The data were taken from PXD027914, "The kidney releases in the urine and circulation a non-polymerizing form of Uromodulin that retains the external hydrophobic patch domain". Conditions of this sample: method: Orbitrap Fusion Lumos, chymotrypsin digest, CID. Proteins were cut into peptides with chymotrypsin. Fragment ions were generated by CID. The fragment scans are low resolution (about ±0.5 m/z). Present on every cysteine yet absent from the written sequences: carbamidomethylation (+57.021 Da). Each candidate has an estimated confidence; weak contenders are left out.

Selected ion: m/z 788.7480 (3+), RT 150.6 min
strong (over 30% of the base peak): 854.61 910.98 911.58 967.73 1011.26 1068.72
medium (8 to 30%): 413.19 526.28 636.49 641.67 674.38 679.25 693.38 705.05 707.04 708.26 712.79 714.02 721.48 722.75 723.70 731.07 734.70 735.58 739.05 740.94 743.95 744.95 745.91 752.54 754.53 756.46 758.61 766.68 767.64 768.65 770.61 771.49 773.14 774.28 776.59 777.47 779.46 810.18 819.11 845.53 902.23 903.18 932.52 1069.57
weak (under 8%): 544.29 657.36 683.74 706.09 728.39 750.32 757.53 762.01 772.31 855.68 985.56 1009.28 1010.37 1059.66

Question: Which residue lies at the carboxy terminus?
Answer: Lysine, written K.

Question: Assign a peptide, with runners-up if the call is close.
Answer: DLDSIIAEVKAQYEDIAQKSK (99%)

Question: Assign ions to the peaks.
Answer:
* 413.19 = b4-H2O
* 526.28 = b5-H2O
* 674.38 = y6
* 705.05 = y12²⁺
* 728.39 = b7
* 754.53 = y13²⁺
* 819.11 = y14²⁺
* 854.61 = y15²⁺
* 910.98 = y16²⁺
* 967.73 = y17²⁺
* 1011.26 = y18²⁺
* 1059.66 = y19-H2O²⁺
* 1068.72 = y19²⁺

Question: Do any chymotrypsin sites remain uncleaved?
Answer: The peptide has 2, after L2 and Y13.

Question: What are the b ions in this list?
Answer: b7.